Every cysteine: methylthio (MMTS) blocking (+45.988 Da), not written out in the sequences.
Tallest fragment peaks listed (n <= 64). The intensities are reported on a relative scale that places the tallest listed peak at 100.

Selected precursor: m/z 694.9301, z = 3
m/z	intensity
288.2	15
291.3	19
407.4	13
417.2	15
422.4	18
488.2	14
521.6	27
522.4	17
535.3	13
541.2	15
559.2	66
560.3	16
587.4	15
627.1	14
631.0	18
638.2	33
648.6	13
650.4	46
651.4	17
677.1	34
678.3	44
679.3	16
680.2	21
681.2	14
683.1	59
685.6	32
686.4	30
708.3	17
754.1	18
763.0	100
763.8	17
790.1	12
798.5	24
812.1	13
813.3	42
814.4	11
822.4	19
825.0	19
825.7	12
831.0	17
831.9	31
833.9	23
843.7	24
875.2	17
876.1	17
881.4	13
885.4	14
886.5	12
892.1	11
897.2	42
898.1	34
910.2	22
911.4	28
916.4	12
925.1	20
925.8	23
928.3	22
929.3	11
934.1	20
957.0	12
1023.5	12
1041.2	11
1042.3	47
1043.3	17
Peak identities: {"y5": 535.3, "y6 +D": 650.4, "y7 +Y": 813.3, "y8 +D": 928.3, "y9 +N": 1042.3, "y10++ +M": 587.4, "y11++ +S": 631.0, "y13++ +CD": 763.0, "y14++ +A": 798.5, "y15++ +A": 833.9, "y17++ +AE": 934.1, "b6": 559.2, "b9 +CDS": 910.2, "b10 +M": 1041.2, "b16++": 897.2, "b6-H2O": 541.2, "b17-H2O++": 916.4, "y9++ or b10++": 521.6, "b13-H2O++ or b7": 708.3, "b6 M+1": 560.3, "y6 M+1": 651.4, "y7 M+1": 814.4, "y8 M+1": 929.3, "y9 M+1": 1043.3}
Putative IDs: {"TDAEAACDSMNDYDLMGSK": "99%"}
Modified residues: only the fixed ones | Monoisotopic mass: 2081.7686 Da | Precursor mass error: -0.1 ppm | Share of listed intensity explained: 45% | Cleavages seen: 12 of 18 | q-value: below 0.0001 | Protein match: RRM domain-containing protein (BEMITA_LOCUS11340, A0A9P0F8W3) | Protein's organism: Bemisia tabaci | Precursor neutral mass: 2081.768 Da | Order not fixed by the main ion series: T1-D2, A3-E4, C7-D8, L15-M16, G17-K19

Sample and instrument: The sample was taken from Bemisia tabaci. Conditions of this sample: material: whole adult insects; medium: cotton seedlings. The digestion used trypsin. The experiment used LTQ Orbitrap Velos as its mass spectrometer. Expect fragment mass errors of up to 0.5 m/z.